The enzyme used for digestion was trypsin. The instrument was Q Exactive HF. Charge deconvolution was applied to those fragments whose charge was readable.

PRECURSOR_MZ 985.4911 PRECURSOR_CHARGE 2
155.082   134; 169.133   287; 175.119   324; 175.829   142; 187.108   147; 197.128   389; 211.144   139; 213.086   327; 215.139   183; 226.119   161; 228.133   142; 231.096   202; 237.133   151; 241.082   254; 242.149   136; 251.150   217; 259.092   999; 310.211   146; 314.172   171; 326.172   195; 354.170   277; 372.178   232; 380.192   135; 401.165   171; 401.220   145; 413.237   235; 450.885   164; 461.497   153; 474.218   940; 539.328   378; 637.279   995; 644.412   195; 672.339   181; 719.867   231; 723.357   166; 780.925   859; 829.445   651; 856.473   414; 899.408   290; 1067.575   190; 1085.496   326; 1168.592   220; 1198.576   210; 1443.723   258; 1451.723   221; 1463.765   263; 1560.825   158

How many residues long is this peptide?
The peptide is 17 residues long.

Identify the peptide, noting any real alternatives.
EEIFGPVLSVYVYPDDK
Assignment confidence: 99%

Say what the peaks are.
b2	259.09
y5	637.28
y4	474.22
y9	1085.50
y7	899.41
b3-H2O	354.17
b2-H2O	241.08
b3	372.18
y13	1451.72
y10	1198.58
a2	231.10
int(PVL)	310.21

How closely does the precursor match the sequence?
The m/z should be 985.4933 in theory, so the error is -2.2 ppm.

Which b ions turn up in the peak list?
b2 and b3.